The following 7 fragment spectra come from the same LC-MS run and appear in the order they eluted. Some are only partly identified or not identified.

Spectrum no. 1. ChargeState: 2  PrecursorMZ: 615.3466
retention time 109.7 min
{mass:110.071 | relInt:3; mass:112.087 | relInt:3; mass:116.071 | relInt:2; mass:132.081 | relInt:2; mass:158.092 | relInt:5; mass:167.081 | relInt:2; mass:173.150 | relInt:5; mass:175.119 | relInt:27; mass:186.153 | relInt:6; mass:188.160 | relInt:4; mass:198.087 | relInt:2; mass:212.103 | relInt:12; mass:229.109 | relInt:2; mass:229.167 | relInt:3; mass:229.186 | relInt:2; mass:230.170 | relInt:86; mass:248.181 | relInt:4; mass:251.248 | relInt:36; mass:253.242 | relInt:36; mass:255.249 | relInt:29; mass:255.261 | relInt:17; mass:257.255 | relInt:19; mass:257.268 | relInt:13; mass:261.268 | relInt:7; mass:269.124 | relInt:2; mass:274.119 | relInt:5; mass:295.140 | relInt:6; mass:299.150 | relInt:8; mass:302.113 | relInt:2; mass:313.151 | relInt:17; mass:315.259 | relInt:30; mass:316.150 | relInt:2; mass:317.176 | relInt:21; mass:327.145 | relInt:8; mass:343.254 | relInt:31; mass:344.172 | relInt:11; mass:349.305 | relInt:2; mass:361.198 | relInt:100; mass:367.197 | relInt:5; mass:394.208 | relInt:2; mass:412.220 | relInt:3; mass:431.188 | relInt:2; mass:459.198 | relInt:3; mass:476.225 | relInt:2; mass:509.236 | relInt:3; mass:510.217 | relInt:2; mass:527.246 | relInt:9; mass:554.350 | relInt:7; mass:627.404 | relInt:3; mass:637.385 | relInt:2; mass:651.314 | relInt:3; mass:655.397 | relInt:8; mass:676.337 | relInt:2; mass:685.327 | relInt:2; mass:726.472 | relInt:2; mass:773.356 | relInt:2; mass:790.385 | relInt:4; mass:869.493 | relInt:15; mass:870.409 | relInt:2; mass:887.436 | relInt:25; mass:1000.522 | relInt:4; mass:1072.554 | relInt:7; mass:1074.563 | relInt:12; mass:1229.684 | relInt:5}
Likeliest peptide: [TMT6plex]-LPNTVDWR (prob. 0.99)
Mods: a TMT 6/10/11-plex tag on the N-terminus | Intensity explained: 58%
Peak labels:
| m/z | ion |
|---|---|
| 175.119 | y1 |
| 361.198 | y2 |
| 476.225 | y3 |
| 676.337 | y5 |
| 790.385 | y6 |
| 887.436 | y7 |
| 343.254 | b1 |
| 554.350 | b3 |
| 655.397 | b4 |
| 869.493 | b6 |
| 158.092 | y1-NH3 |
| 344.172 | y2-NH3 |
| 459.198 | y3-NH3 |
| 773.356 | y6-NH3 |
| 870.409 | y7-NH3 |
| 637.385 | b4-H2O |
| 315.259 | a1 |
| 627.404 | a4 |
| 1229.684 | prec |
| 295.140 | internal-PNT-H2O |
| 313.151 | internal-PNT |
| 316.150 | internal-TVD |
| 412.220 | internal-PNTV |
| 527.246 | internal-PNTVD |
| 112.087 | Imm-R-NH3 |
| 230.170 | tag ion |

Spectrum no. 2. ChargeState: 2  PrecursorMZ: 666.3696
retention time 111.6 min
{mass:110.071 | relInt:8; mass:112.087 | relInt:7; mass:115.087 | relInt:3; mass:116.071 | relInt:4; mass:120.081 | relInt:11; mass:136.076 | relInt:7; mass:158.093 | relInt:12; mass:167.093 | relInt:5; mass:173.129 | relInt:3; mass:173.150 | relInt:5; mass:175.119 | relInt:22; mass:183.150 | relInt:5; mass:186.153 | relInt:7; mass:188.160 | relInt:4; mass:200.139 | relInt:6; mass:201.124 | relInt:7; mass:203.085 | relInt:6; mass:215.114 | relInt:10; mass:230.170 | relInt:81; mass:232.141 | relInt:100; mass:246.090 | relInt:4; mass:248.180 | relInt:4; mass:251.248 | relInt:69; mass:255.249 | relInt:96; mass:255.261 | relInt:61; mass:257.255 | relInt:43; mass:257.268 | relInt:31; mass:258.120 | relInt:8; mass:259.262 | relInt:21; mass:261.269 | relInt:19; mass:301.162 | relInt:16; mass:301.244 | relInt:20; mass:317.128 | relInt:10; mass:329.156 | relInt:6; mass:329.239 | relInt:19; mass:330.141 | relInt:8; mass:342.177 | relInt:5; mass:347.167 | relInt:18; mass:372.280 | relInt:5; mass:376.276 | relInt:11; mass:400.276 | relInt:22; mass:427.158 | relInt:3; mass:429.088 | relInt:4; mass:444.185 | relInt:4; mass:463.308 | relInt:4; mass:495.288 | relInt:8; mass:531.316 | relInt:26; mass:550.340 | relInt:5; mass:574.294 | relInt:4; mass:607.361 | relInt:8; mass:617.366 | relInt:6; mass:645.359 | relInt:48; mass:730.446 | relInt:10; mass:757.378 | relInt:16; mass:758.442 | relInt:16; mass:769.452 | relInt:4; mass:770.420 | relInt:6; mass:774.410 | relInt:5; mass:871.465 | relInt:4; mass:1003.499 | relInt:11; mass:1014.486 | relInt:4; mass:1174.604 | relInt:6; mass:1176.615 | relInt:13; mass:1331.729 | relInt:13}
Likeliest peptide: [TMT6plex]-VAMNILNN[Deamidated]GR (prob. 0.99)
Mods: a TMT 6/10/11-plex tag on the N-terminus and deamidation on N8 | Intensity explained: 46%
Peak labels:
| m/z | ion |
|---|---|
| 175.119 | y1 |
| 232.141 | y2 |
| 347.167 | y3 |
| 574.294 | y5 |
| 1003.499 | y9 |
| 329.239 | b1 |
| 400.276 | b2 |
| 531.316 | b3 |
| 645.359 | b4 |
| 758.442 | b5 |
| 158.093 | y1-NH3 |
| 215.114 | y2-NH3 |
| 329.156 | y3-H2O |
| 330.141 | y3-NH3 |
| 444.185 | y4-NH3 |
| 301.244 | a1 |
| 372.280 | a2 |
| 617.366 | a4 |
| 730.446 | a5 |
| 1331.729 | prec |
| 317.128 | internal-AMN |
| 112.087 | Imm-R-NH3 |
| 230.170 | tag ion |

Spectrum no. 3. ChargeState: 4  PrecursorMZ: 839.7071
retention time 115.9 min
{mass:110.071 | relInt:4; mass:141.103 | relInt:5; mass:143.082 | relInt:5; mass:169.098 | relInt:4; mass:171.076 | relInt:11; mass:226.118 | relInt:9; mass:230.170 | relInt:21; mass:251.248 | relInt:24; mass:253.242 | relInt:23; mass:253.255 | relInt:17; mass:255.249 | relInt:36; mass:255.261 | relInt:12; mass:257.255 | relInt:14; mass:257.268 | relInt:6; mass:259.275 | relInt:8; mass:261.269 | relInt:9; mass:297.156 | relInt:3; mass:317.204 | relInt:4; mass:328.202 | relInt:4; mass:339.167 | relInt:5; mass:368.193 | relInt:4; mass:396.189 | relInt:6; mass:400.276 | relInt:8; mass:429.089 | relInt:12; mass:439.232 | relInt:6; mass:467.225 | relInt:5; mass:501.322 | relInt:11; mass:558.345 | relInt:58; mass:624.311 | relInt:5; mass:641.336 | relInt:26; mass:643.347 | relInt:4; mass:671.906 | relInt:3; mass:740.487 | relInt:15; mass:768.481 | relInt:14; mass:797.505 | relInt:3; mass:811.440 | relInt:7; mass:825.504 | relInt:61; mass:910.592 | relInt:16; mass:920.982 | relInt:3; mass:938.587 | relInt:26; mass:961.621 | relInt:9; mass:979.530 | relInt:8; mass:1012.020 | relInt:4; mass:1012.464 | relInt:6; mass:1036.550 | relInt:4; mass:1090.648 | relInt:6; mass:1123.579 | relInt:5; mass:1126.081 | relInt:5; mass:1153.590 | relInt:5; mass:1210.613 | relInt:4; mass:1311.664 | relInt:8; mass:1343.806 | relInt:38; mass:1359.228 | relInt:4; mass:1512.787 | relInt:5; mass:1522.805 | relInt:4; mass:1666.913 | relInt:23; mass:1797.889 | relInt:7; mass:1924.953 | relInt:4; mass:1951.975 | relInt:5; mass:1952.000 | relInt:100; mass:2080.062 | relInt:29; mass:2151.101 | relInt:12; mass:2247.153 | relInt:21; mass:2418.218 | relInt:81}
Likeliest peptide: [TMT6plex]-GLTGPIGLP[Oxidation]GPAGAP[Oxidation]GDK[TMT6plex]GESGPAGLP[Oxidation]GPAGAR (prob. 0.65); alternatively something else (prob. 0.35)
Peak labels:
| m/z | ion |
|---|---|
| 641.336 | y7 |
| 811.440 | y9 |
| 979.530 | y11 |
| 1036.550 | y12 |
| 1123.579 | y13 |
| 1666.913 | y16 |
| 1952.000 | y19 |
| 1012.020 | y20++ |
| 2080.062 | y21 |
| 2151.101 | y22 |
| 2418.218 | y25 |
| 400.276 | b2 |
| 501.322 | b3 |
| 558.345 | b4 |
| 768.481 | b6 |
| 825.504 | b7 |
| 938.587 | b8 |
| 624.311 | y7-NH3 |
| 1090.648 | b10-H2O |
| 740.487 | a6 |
| 797.505 | a7 |
| 910.592 | a8 |
| 141.103 | internal-PA-CO |
| 143.082 | internal-P[Oxidation]G-CO |
| 169.098 | internal-PA |
| 171.076 | internal-P[Oxidation]G |
| 226.118 | internal-GPA |
| 297.156 | internal-PAGA |
| 339.167 | internal-P[Oxidation]GPA |
| 396.189 | internal-P[Oxidation]GPAG |
| 467.225 | internal-P[Oxidation]GPAGA |
| 230.170 | tag ion |

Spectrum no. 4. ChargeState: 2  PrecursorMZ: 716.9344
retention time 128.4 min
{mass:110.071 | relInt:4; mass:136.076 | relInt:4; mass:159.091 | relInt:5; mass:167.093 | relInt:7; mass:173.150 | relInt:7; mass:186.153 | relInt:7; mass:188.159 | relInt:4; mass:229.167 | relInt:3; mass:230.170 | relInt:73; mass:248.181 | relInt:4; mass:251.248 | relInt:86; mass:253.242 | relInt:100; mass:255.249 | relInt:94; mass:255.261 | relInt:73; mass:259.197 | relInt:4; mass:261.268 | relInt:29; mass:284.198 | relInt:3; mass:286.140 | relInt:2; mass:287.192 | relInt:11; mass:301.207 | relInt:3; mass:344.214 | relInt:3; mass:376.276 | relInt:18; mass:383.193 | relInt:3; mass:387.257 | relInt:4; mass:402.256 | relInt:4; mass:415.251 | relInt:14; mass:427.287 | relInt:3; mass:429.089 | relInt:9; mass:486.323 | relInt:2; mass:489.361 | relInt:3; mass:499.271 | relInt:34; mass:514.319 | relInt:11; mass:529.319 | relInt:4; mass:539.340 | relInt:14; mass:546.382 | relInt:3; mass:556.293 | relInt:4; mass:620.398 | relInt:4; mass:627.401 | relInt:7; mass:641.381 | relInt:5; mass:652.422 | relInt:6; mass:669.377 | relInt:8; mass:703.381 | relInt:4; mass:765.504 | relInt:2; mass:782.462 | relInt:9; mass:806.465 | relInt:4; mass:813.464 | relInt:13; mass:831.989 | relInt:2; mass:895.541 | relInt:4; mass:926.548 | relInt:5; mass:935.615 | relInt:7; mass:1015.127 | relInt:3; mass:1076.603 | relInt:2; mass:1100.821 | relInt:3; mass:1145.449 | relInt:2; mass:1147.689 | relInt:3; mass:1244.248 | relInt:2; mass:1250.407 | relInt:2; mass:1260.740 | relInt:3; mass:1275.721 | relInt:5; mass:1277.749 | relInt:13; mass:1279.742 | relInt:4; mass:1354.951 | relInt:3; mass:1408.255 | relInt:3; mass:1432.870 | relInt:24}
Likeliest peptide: [TMT6plex]-GGAVLADIMK[TMT6plex] (prob. 0.90)
Mods: a TMT 6/10/11-plex tag on the N-terminus and a TMT 6/10/11-plex tag on K10 | Intensity explained: 22%
Peak labels:
| m/z | ion |
|---|---|
| 376.276 | y1 |
| 620.398 | y3 |
| 806.465 | y5 |
| 287.192 | b1 |
| 344.214 | b2 |
| 415.251 | b3 |
| 514.319 | b4 |
| 627.401 | b5 |
| 813.464 | b7 |
| 926.548 | b8 |
| 259.197 | a1 |
| 387.257 | a3 |
| 486.323 | a4 |
| 230.170 | tag ion |

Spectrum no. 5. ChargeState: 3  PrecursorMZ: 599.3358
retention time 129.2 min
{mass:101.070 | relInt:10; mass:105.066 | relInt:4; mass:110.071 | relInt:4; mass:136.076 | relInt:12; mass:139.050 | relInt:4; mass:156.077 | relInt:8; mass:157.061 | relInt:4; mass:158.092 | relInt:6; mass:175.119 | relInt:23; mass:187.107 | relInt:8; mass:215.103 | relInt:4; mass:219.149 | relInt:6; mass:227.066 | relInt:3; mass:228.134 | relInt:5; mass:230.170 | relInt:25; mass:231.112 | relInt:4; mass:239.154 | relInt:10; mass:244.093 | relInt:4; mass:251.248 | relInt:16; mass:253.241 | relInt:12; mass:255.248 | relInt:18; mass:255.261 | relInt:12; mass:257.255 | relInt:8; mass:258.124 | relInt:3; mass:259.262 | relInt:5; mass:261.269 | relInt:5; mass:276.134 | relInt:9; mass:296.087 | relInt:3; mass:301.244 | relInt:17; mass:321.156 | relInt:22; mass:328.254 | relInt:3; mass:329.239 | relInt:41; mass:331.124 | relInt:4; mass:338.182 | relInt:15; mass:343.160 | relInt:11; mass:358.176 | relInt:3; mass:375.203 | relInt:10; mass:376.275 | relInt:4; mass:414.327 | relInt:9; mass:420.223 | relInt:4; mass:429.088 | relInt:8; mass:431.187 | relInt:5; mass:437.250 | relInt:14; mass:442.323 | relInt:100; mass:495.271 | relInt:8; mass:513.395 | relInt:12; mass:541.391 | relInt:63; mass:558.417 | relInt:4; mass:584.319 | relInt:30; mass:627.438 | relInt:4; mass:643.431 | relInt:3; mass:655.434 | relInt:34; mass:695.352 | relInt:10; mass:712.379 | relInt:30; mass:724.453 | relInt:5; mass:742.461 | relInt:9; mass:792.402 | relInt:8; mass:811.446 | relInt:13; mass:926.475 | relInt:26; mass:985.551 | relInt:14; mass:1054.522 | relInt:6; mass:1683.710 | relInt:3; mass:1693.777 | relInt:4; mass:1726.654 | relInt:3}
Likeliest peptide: [TMT6plex]-VLVNSQDVQFVYR (prob. 0.75); alternatively something else (prob. 0.25)
Peak labels:
| m/z | ion |
|---|---|
| 175.119 | y1 |
| 338.182 | y2 |
| 437.250 | y3 |
| 584.319 | y4 |
| 712.379 | y5 |
| 811.446 | y6 |
| 926.475 | y7 |
| 329.239 | b1 |
| 442.323 | b2 |
| 541.391 | b3 |
| 655.434 | b4 |
| 742.461 | b5 |
| 985.551 | b7 |
| 158.092 | y1-NH3 |
| 321.156 | y2-NH3 |
| 420.223 | y3-NH3 |
| 695.352 | y5-NH3 |
| 724.453 | b5-H2O |
| 301.244 | a1 |
| 414.327 | a2 |
| 513.395 | a3 |
| 627.438 | a4 |
| 187.107 | internal-DV-CO |
| 215.103 | internal-DV |
| 228.134 | internal-VQ |
| 244.093 | internal-QD |
| 276.134 | internal-QF |
| 331.124 | internal-SQD |
| 343.160 | internal-QDV |
| 375.203 | internal-VQF |
| 101.070 | Imm-Q |
| 136.076 | Imm-Y |
| 230.170 | tag ion |

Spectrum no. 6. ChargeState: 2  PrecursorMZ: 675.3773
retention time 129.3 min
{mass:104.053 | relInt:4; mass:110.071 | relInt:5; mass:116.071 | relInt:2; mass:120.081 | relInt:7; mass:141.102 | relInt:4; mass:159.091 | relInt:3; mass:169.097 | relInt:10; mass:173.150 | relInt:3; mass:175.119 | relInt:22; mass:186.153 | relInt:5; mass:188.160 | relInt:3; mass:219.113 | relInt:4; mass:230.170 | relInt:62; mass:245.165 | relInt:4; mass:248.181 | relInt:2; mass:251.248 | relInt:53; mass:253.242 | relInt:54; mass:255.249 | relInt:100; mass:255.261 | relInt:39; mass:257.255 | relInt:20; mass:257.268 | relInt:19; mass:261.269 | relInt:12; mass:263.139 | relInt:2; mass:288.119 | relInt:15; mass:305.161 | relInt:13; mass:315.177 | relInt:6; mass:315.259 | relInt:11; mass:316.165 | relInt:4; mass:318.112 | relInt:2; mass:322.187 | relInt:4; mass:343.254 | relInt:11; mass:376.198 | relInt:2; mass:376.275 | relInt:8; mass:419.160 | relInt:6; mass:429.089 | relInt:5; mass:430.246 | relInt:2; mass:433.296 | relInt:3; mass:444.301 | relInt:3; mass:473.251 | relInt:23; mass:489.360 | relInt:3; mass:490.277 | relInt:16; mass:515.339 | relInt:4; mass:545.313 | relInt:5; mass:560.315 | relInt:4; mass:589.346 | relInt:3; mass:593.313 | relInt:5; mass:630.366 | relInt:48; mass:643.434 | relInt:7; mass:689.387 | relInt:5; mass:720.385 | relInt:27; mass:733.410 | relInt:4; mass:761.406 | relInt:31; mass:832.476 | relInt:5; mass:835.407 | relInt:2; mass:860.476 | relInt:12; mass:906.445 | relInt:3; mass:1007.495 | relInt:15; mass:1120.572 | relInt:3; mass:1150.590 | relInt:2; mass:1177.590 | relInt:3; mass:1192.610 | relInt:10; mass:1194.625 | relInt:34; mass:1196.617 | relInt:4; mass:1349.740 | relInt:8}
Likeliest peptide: [TMT6plex]-ITAN[Deamidated]MVPAFR (prob. 0.99)
Mods: a TMT 6/10/11-plex tag on the N-terminus and deamidation on N4 | Intensity explained: 45%
Peak labels:
| m/z | ion |
|---|---|
| 175.119 | y1 |
| 322.187 | y2 |
| 490.277 | y4 |
| 589.346 | y5 |
| 720.385 | y6 |
| 835.407 | y7 |
| 906.445 | y8 |
| 1007.495 | y9 |
| 343.254 | b1 |
| 444.301 | b2 |
| 515.339 | b3 |
| 630.366 | b4 |
| 761.406 | b5 |
| 860.476 | b6 |
| 305.161 | y2-NH3 |
| 376.198 | y3-NH3 |
| 473.251 | y4-NH3 |
| 315.259 | a1 |
| 733.410 | a5 |
| 832.476 | a6 |
| 1349.740 | prec |
| 288.119 | internal-TAN[Deamidated] |
| 316.165 | internal-PAF |
| 318.112 | internal-AN[Deamidated]M |
| 419.160 | internal-TAN[Deamidated]M |
| 104.053 | Imm-M |
| 120.081 | Imm-F |
| 230.170 | tag ion |

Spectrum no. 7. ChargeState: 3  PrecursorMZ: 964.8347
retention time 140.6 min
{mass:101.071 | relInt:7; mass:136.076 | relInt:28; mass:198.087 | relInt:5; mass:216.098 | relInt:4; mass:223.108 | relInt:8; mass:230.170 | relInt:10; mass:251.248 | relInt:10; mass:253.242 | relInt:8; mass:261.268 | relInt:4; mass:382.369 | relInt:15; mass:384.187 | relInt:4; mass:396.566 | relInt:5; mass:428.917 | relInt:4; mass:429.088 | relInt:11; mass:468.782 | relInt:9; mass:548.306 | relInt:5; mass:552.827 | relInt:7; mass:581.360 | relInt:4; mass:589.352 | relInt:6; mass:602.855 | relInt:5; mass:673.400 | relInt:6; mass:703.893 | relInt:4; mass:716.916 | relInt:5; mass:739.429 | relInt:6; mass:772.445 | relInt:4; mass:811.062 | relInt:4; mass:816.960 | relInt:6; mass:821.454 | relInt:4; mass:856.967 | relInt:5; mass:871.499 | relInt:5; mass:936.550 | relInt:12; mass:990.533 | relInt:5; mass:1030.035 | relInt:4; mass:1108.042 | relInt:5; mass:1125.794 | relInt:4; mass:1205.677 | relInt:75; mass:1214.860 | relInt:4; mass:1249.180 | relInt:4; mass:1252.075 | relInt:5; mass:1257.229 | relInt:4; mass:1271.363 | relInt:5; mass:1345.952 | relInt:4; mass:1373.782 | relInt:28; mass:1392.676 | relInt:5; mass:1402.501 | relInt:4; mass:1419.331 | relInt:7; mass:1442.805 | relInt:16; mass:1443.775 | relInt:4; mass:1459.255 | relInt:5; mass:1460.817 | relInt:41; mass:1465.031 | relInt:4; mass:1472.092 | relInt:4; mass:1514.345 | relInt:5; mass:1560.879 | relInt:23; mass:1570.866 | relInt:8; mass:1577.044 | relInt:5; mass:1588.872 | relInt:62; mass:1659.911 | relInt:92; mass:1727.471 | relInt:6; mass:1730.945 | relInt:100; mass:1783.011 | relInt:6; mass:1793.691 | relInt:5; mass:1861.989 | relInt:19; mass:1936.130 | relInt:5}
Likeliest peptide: [TMT6plex]-GEYK[TMT6plex]PATPASQAAMQSLYTASYV (prob. 0.90)
Mods: a TMT 6/10/11-plex tag on the N-terminus and a TMT 6/10/11-plex tag on K4 | Intensity explained: 62%
Peak labels:
| m/z | ion |
|---|---|
| 936.550 | b4 |
| 468.782 | b4++ |
| 552.827 | b6++ |
| 1373.782 | b9 |
| 1460.817 | b10 |
| 1588.872 | b11 |
| 1659.911 | b12 |
| 1730.945 | b13 |
| 1861.989 | b14 |
| 1442.805 | b10-H2O |
| 1443.775 | b10-NH3 |
| 1570.866 | b11-H2O |
| 821.454 | b12-H2O++ |
| 856.967 | b13-H2O++ |
| 1030.035 | b16-H2O++ |
| 1560.879 | a11 |
| 198.087 | internal-SQ-H2O |
| 216.098 | internal-SQ |
| 384.187 | internal-PASQ |
| 101.071 | Imm-Q |
| 136.076 | Imm-Y |
| 230.170 | tag ion |

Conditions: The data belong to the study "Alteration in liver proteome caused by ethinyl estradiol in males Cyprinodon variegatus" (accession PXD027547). The sample was taken from Cyprinodon variegatus. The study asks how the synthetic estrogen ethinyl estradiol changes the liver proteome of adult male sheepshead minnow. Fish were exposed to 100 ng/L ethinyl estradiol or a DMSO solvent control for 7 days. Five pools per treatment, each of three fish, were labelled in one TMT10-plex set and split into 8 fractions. Conditions of this sample: run type: fraction series; material: liver; sex: male; TMT mix: 5 ethinyl estradiol 100 ng/L pools and 5 solvent control (DMSO) pools; time: 7 days exposure. The digestion used trypsin. Run on LTQ Orbitrap Elite.